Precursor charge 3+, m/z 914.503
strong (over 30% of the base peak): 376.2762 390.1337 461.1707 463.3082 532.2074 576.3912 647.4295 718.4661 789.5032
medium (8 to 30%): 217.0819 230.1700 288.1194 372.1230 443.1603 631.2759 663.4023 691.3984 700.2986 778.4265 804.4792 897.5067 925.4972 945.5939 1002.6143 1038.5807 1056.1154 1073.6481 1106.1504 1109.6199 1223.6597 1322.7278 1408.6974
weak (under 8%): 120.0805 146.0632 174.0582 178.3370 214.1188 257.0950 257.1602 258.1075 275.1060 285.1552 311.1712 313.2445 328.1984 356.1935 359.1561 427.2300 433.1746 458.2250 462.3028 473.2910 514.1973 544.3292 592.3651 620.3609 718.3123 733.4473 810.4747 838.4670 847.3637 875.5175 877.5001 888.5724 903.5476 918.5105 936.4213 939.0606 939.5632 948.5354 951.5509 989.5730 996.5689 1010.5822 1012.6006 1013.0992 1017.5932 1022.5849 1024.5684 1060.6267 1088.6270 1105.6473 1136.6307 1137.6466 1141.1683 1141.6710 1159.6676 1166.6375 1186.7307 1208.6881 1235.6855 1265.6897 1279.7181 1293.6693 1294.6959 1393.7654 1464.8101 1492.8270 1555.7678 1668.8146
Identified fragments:
- y1 +K[+229.1629], 376.28
- y2 +S, 463.31
- y3 +I, 576.39
- y4 +A, 647.43
- y5 +A, 718.47
- y6 +A, 789.50
- y7 +V, 888.57
- y8 +G, 945.59
- y9 +G, 1002.61
- y10 +A, 1073.65
- y11 +L, 1186.73
- y14++ +K[+229.1629]DF, 903.55
- y15++ +A, 939.06
- y16++ +F, 1012.60
- y17++ +S, 1056.12
- y18++ +V, 1105.65
- y19++ +A, 1141.17
- b1 +[+42.0106]-M, 174.06
- b2 +T, 275.11
- b3 +D, 390.13
- b4 +A, 461.17
- b5 +A, 532.21
- b6 +V, 631.28
- b7 +S, 718.31
- b9 +FA, 936.42
- b10 +K[+229.1629], 1293.67
- b11 +D, 1408.70
- b12 +F, 1555.77
- b2-H2O, 257.10
- b3-H2O, 372.12
- b4-H2O, 443.16
- b5-H2O, 514.20
- b7-H2O, 700.30
- b8-H2O, 847.36
- a1, 146.06
- a4, 433.17
- GGV internal, 214.12
- TD internal, 217.08
- DAA internal, 258.11
- AGGV internal, 285.16
- TDA internal, 288.12
- TDAA internal, 359.16
- K[+229.1629]D internal, 473.29
- AK[+229.1629]D internal, 544.33
- K[+229.1629]DF internal, 620.36
- SFAK[+229.1629] internal, 663.40
- FAK[+229.1629]D internal, 691.40
- K[+229.1629]DFL internal, 733.45
- F immonium, 120.08
- whole tag, 230.17
- y15++ 13C, 939.56
- y16++ 13C, 1013.10
- y18++ 13C, 1106.15
- y19++ 13C, 1141.67
Proposed peptide: [+42.0106]-MTDAAVSFAK[+229.1629]DFLAGGVAAAISK[+229.1629]
Conf.: almost certain, 99%
Molecular formula: C118[13C]8H203N27[15N]2O36S; Calculated mass: 2740.4875 Da; Explained intensity: 79%; Bonds covered: 22 of 22

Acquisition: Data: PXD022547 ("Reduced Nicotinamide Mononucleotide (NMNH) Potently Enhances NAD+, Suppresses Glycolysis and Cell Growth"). Material from Homo sapiens was analysed. Recorded for this sample: material: cultured cells. The proteins underwent trypsin digestion. Spectra were recorded on Orbitrap Fusion Lumos using HCD fragmentation.